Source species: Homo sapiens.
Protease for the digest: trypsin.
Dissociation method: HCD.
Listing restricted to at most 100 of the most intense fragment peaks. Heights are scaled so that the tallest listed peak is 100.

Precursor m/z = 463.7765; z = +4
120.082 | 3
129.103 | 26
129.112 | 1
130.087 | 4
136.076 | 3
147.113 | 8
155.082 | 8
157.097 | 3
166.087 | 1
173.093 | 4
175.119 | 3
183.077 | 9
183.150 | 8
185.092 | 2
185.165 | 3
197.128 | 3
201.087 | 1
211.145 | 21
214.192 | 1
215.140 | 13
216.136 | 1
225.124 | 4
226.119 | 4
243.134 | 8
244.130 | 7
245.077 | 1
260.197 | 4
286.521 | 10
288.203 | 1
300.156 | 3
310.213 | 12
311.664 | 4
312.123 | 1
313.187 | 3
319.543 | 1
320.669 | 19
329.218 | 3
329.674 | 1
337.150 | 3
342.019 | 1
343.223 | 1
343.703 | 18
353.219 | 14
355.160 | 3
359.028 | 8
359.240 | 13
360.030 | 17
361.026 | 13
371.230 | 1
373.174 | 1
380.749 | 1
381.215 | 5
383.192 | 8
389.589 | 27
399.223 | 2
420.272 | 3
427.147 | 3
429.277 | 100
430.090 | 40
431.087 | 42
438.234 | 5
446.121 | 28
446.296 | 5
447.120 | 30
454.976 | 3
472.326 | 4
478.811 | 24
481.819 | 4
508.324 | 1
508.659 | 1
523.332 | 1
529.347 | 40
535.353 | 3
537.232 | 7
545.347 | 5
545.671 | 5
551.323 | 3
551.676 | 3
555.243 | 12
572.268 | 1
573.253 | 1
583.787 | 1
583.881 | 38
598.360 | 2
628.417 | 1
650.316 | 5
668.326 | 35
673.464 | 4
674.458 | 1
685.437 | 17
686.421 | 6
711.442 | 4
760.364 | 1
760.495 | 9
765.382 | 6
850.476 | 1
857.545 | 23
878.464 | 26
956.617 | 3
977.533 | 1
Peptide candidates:
#1 EAEDKIPLVPSKVSVIK (very strong)
PTMs: none
Theoretical neutral mass: 1851.0717 Da
Mass error: +2.8 ppm
Intensity explained: 53%
Protein's organism: Homo sapiens
Neutral mass: 1851.077 Da
Residues whose order the peaks leave open: E1-A2, D4-K5, K12-V13, S14-V15
Peak labels:
y1 +K	147.113
y2 +I	260.197
y4 +SV	446.296
y6 +KV	673.464
y7 +S	760.495
y7(2+)	380.749
y8 +P	857.545
y8(2+)	429.277
y8(3+)	286.521
y9 +V	956.617
y9(2+)	478.811
y9(3+)	319.543
y10(2+) +L	535.353
y11(2+) +P	583.881
y11(3+)	389.589
y14(3+) +DKI	508.324
b2 +EA	201.087
b5 +EDK	573.253
y1-18	129.103
y1-17	130.087
y4-17(2+)	215.140
y8-18(2+)	420.272
b2-18	183.077
b3-18	312.123
b4-18	427.147
b5-18	555.243
b6-18	668.326
b7-18	765.382
b7-18(2+)	383.192
b8-18	878.464
b9-18	977.533
a2	173.093
internal PS-28	157.097
internal IP-28	183.150
internal PS	185.092
internal VP	197.128
internal IP	211.145
internal SK	216.136
internal DK	244.130
internal ED	245.077
internal PLV	310.213
internal PSK	313.187
internal EDK-18	355.160
internal EDK	373.174
internal PSKVSV	598.360
y14(3+) M+1	508.659